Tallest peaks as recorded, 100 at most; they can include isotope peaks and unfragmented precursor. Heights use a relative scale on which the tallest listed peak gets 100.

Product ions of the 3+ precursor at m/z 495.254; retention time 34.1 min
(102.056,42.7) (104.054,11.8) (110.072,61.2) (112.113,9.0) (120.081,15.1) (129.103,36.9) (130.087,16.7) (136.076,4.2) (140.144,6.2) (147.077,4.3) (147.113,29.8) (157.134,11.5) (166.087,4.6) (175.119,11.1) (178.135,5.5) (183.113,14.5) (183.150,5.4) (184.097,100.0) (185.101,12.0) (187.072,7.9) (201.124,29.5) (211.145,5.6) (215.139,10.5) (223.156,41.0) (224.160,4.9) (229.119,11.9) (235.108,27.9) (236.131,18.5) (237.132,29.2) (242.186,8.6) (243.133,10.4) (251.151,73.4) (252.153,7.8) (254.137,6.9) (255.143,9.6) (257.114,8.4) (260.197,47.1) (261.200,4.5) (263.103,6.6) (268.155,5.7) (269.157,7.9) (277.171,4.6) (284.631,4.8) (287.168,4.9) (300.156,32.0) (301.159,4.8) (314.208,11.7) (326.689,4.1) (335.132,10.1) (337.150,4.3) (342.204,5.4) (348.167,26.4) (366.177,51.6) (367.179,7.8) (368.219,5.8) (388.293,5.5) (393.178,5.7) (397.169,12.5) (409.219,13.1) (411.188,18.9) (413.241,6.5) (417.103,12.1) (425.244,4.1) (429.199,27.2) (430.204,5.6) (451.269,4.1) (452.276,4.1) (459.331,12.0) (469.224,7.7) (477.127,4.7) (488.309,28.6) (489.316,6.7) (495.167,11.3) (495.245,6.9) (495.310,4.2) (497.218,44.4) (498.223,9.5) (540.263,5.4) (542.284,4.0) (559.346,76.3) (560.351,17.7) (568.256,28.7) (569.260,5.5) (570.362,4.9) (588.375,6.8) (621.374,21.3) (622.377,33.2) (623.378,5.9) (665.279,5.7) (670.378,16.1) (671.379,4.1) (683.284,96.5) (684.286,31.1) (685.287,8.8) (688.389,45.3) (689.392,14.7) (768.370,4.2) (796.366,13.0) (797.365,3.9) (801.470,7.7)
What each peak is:
  683.284 b_6
  559.346 y_4
  251.151 b_2
  110.072 imm(H)
  366.177 b_3
  260.197 y_2
  688.389 y_5
  497.218 b_4
  102.056 imm(E)
  223.156 a_2
  129.103 y_1-H2O
  300.156 AK(succ) internal
  684.286 b_6 isotope
  147.113 y_1
  201.124 LD-CO internal
  568.256 b_5
  488.309 y_3
  429.199 EAK(succ) internal
  348.167 b_3-H2O
  411.188 EAK(succ)-H2O internal
  560.351 y_4 isotope
  130.087 y_1-NH3
  670.378 y_5-H2O
  689.392 y_5 isotope
  796.366 b_7
  229.119 LD internal
  104.054 imm(M)
  314.208 K(succ)L-CO internal
  215.139 LE-CO internal
  243.133 LE internal
  498.223 b_4 isotope
  685.287 b_6 2nd isotope
  242.186 y_2-H2O
  187.072 AD internal
  367.179 b_3 isotope
  252.153 b_2 isotope
  469.224 a_4
  801.470 y_6
  489.316 y_3 isotope
  413.241 AK(succ)L internal
  430.204 EAK(succ) internal isotope
  569.260 b_5 isotope
  342.204 K(succ)L internal
  540.263 a_5
  224.160 a_2 isotope
  301.159 AK(succ) internal isotope
  284.631 b_5^2+
  261.200 y_2 isotope
  768.370 a_7
  671.379 y_5-H2O isotope
  542.284 LEAK(succ) internal
  797.365 b_7 isotope
Hits:
* HLDMADLEAK(succ)LK | 0.99
Modified residues: succinylation on K10; Formula: C64H106N16O22S; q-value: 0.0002; Precursor neutral mass: 1482.740 Da

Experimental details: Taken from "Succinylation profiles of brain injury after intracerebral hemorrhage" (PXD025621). Sample: Mus musculus. The proteins underwent trypsin digestion. Which instrument and fragmentation? Q Exactive HF and HCD.